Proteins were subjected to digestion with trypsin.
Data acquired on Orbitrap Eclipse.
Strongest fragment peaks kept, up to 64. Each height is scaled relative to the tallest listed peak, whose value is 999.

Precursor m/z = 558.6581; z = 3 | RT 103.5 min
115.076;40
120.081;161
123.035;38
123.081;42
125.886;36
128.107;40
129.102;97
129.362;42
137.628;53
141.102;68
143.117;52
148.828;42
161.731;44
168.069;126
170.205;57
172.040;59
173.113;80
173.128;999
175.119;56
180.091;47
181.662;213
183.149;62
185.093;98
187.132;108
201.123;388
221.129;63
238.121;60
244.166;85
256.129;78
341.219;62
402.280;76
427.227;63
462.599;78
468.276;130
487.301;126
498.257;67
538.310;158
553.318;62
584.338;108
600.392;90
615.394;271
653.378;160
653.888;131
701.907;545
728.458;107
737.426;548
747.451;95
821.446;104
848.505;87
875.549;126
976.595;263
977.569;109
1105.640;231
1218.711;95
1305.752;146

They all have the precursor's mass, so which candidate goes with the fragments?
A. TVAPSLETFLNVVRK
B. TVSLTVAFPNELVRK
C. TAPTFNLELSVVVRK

Answer: A
Ion matches (b and y): 12 for A, 3 for B and 1 for C.

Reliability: high, 99%
Ion assignments: a2+ at 173.128 | y13++ at 737.426 | y12++ at 701.907 | b2+ at 201.123 | y5+ at 615.394 | y8+ at 976.595 | y9+ at 1105.640 | immonium F at 120.081 | y11++ at 653.378 | y11+ at 1305.752 | y12+++ at 468.276 | y7+ at 875.549 | int PS at 185.093 | y1-H2O+ at 129.102 | y10+ at 1218.711 | a3+ at 244.166 | int APS at 256.129 | y3+ at 402.280 | y9++ at 553.318 | int APS-H2O at 238.121